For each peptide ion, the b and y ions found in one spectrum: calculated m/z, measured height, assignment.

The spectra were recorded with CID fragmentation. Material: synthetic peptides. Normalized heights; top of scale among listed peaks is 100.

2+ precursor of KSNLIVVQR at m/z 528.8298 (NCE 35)
175.119 <6> "y1"
216.134 <5> "b2"
222.134 <1> "b4++"
251.161 <1> "y4++"
278.676 <1> "b5++"
303.178 <7> "y2"
328.211 <1> "b6++"
330.177 <2> "b3"
364.245 <1> "y6++"
377.745 <1> "b7++"
402.246 <26> "y3"
421.266 <1> "y7++"
441.774 <1> "b8++"
443.261 <7> "b4"
464.782 <1> "y8++"
501.314 <72> "y4"
556.345 <13> "b5"
614.398 <87> "y5"
655.414 <9> "b6"
727.482 <24> "y6"
754.482 <5> "b7"
841.525 <43> "y7"
882.541 <4> "b8"
928.557 <100> "y8"

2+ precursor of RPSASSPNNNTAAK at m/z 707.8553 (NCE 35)
218.150 <18> "y2"
254.161 <11> "b2"
289.187 <24> "y3"
341.193 <8> "b3"
390.235 <22> "y4"
412.230 <12> "b4"
415.212 <2> "y8++"
456.220 <9> "b9++"
499.262 <17> "b5"
504.278 <20> "y5"
513.242 <13> "b10++"
537.762 <20> "y11++"
563.765 <50> "b11++"
586.294 <67> "b6"
599.284 <42> "b12++"
618.321 <33> "y6"
629.805 <13> "y13++"
634.803 <54> "b13++"
683.347 <10> "b7"
732.363 <7> "y7"
797.390 <24> "b8"
829.416 <35> "y8"
911.433 <33> "b9"
916.448 <9> "y9"
1003.480 <12> "y10"
1025.476 <31> "b10"
1074.517 <6> "y11"
1126.524 <45> "b11"
1161.549 <14> "y12"
1197.561 <89> "b12"
1258.602 <35> "y13"
1268.598 <100> "b13"

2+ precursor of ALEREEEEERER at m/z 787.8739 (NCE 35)
304.162 <17> "y2"
314.171 <1> "b3"
364.682 <1> "b6++"
424.199 <1> "y6++"
460.263 <27> "y3"
470.272 <18> "b4"
488.720 <5> "y7++"
493.725 <2> "b8++"
553.241 <18> "y8++"
589.305 <44> "y4"
599.315 <38> "b5"
631.292 <100> "y9++"
636.297 <3> "b10++"
695.813 <11> "y10++"
700.818 <73> "b11++"
718.348 <35> "y5"
728.357 <74> "b6"
847.390 <30> "y6"
857.400 <74> "b7"
976.433 <19> "y7"
986.443 <75> "b8"
1105.476 <16> "y8"
1115.485 <67> "b9"
1271.586 <76> "b10"
1400.629 <74> "b11"

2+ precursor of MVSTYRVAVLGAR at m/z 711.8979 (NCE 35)
231.116 <10> "b2"
246.156 <5> "y2"
303.178 <27> "y3"
318.148 <13> "b3"
343.221 <5> "y7++"
416.262 <27> "y4"
419.196 <5> "b4"
419.218 <5> "b7++"
421.272 <7> "y8++"
504.271 <3> "b9++"
515.330 <28> "y5"
553.327 <50> "y10++"
582.259 <12> "b5"
586.367 <61> "y6"
589.324 <8> "b11++"
596.844 <17> "y11++"
646.378 <33> "y12++"
685.436 <100> "y7"
738.360 <24> "b6"
837.429 <15> "b7"
841.537 <6> "y8"
908.466 <21> "b8"
1004.600 <4> "y9"
1007.534 <49> "b9"
1105.648 <17> "y10"
1120.618 <44> "b10"
1177.640 <20> "b11"
1192.680 <1> "y11"
1248.677 <54> "b12"
1291.748 <3> "y12"

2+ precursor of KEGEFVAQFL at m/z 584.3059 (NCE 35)
258.145 <2> "b2"
279.170 <63> "y2"
296.142 <1> "b5++"
315.166 <1> "b3"
345.676 <1> "b6++"
381.195 <1> "b7++"
407.229 <13> "y3"
444.209 <17> "b4"
445.224 <7> "b8++"
478.266 <34> "y4"
518.759 <93> "b9++"
577.334 <3> "y5"
591.277 <7> "b5"
690.346 <70> "b6"
724.403 <10> "y6"
761.383 <32> "b7"
853.445 <1> "y7"
889.441 <100> "b8"
910.467 <3> "y8"
1036.510 <16> "b9"
1039.510 <1> "y9"

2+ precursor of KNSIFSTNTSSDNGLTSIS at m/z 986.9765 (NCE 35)
330.177 <1> "b3"
407.214 <8> "y4"
443.261 <10> "b4"
520.298 <2> "y5"
577.319 <3> "y6"
584.286 <1> "b11++"
590.330 <25> "b5"
641.799 <2> "b12++"
677.362 <12> "b6"
691.362 <8> "y7"
727.331 <5> "b14++"
778.409 <24> "b7"
783.873 <17> "b15++"
806.389 <7> "y8"
834.397 <26> "b16++"
877.913 <26> "b17++"
892.452 <18> "b8"
893.421 <21> "y9"
934.455 <100> "b18++"
993.500 <5> "b9"
1080.532 <22> "b10"
1081.501 <14> "y11"
1167.564 <10> "b11"
1195.544 <13> "y12"
1282.591 <20> "b12"
1296.591 <5> "y13"
1383.623 <18> "y14"
1396.634 <14> "b13"
1453.655 <4> "b14"
1530.692 <23> "y15"
1566.740 <29> "b15"
1643.776 <2> "y16"
1667.787 <8> "b16"
1730.808 <1> "y17"
1754.819 <1> "b17"
1844.851 <1> "y18"

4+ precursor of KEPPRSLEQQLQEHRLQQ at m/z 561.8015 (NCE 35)
178.102 <1> "b3++"
232.466 <1> "b6+++"
258.145 <1> "b2"
270.161 <1> "b7+++"
270.812 <1> "y6+++"
272.664 <1> "y4++"
275.135 <1> "y2"
304.679 <1> "b5++"
313.175 <1> "b8+++"
313.498 <1> "y7+++"
341.193 <1> "y5++"
348.195 <1> "b6++"
351.193 <1> "y8+++"
355.198 <1> "b3"
355.861 <1> "b9+++"
388.219 <1> "y3"
398.547 <1> "b10+++"
404.737 <1> "b7++"
405.714 <1> "y6++"
436.242 <1> "b11+++"
436.565 <1> "y10+++"
452.250 <1> "b4"
469.259 <2> "b8++"
469.744 <1> "y7++"
478.928 <1> "b12+++"
517.274 <1> "y12+++"
526.286 <2> "y8++"
533.288 <2> "b9++"
544.320 <3> "y4"
546.285 <1> "y13+++"
567.629 <1> "b14+++"
590.315 <1> "y9++"
597.317 <3> "b10++"
598.319 <1> "y14+++"
619.662 <2> "b15+++"
653.859 <3> "b11++"
654.344 <3> "y10++"
657.357 <13> "b16+++"
663.020 <100> "y16+++"
681.379 <3> "y5"
695.383 <1> "b6"
706.035 <21> "y17+++"
717.889 <1> "b12++"
718.866 <1> "y11++"
775.408 <1> "y12++"
782.410 <1> "b13++"
808.468 <1> "b7"
810.422 <3> "y6"
818.924 <1> "y13++"
850.939 <1> "b14++"
928.990 <1> "b15++"
937.510 <1> "b8"
938.480 <2> "y7"
945.501 <1> "y15++"
985.532 <1> "b16++"
1049.561 <1> "b17++"
1051.564 <1> "y8"
1065.569 <1> "b9"
1179.623 <1> "y9"
1193.627 <1> "b10"
1306.711 <1> "b11"
1307.682 <1> "y10"

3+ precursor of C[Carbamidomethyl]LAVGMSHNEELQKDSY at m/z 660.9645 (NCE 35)
269.113 <2> "y2"
274.122 <12> "b2"
345.159 <24> "b3"
377.193 <3> "y6++"
384.140 <3> "y3"
444.228 <11> "b4"
485.715 <2> "b9++"
501.249 <2> "b5"
506.235 <2> "y8++"
512.235 <7> "y4"
550.237 <6> "b10++"
563.257 <3> "y9++"
614.758 <5> "b11++"
631.786 <7> "y10++"
632.289 <17> "b6"
640.294 <10> "y5"
671.300 <1> "b12++"
675.302 <6> "y11++"
719.321 <1> "b7"
735.329 <4> "b13++"
740.822 <4> "y12++"
753.378 <4> "y6"
769.333 <56> "y13++"
799.377 <2> "b14++"
818.867 <41> "y14++"
854.386 <100> "y15++"
856.890 <5> "b15++"
882.420 <7> "y7"
900.406 <10> "b16++"
910.928 <5> "y16++"
970.423 <1> "b9"
1011.463 <1> "y8"
1099.466 <1> "b10"
1125.506 <3> "y9"
1228.509 <1> "b11"
1349.597 <1> "y11"
1469.651 <1> "b13"

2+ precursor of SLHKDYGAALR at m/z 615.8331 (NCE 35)
175.119 <1> "y1"
201.123 <1> "b2"
244.153 <1> "y5++"
288.203 <1> "y2"
291.156 <1> "b5++"
338.182 <13> "b3"
359.240 <2> "y3"
383.198 <1> "y7++"
401.198 <1> "b7++"
430.277 <2> "y4"
436.717 <1> "b8++"
447.246 <6> "y8++"
466.277 <8> "b4"
472.235 <1> "b9++"
487.299 <11> "y5"
515.775 <100> "y9++"
572.317 <5> "y10++"
581.304 <11> "b5"
650.362 <25> "y6"
744.367 <4> "b6"
765.389 <47> "y7"
801.389 <1> "b7"
872.426 <2> "b8"
893.484 <37> "y8"
943.463 <1> "b9"
1030.543 <4> "y9"
1056.547 <3> "b10"
1143.627 <1> "y10"

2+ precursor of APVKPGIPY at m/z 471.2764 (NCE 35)
169.097 <4> "b2"
182.081 <1> "y1"
247.160 <1> "b5++"
268.166 <4> "b3"
279.134 <97> "y2"
380.739 <14> "b8++"
387.231 <2> "y7++"
392.218 <1> "y3"
396.261 <4> "b4"
435.758 <24> "y8++"
449.239 <1> "y4"
493.313 <1> "b5"
546.292 <7> "y5"
550.335 <1> "b6"
663.419 <100> "b7"
674.387 <10> "y6"
760.472 <1> "b8"
773.456 <12> "y7"
870.508 <1> "y8"

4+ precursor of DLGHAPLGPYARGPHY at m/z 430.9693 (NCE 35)
160.074 <1> "y2++"
182.081 <16> "y1"
208.600 <1> "y3++"
210.443 <1> "y5+++"
212.103 <1> "b4++"
229.118 <40> "b2"
234.122 <1> "y6+++"
237.111 <1> "y4++"
247.622 <4> "b5++"
286.140 <1> "b3"
288.477 <1> "y7+++"
296.148 <8> "b6++"
319.140 <1> "y2"
350.680 <3> "y6++"
352.690 <27> "b7++"
377.530 <2> "y10+++"
381.201 <19> "b8++"
416.193 <7> "y3"
416.888 <4> "b12+++"
432.212 <2> "y7++"
433.560 <2> "y12+++"
468.246 <1> "b14+++"
473.214 <2> "y4"
479.246 <3> "y13+++"
509.249 <100> "y9++"
511.259 <1> "b10++"
535.948 <13> "y15+++"
565.791 <12> "y10++"
591.289 <5> "b6"
614.317 <35> "y11++"
629.315 <1> "y5"
649.836 <23> "y12++"
653.339 <1> "b13++"
700.353 <1> "y6"
704.373 <4> "b7"
718.365 <1> "y13++"
761.394 <3> "b8"
770.394 <1> "b15++"
863.416 <1> "y7"
960.469 <1> "y8"
1017.490 <1> "y9"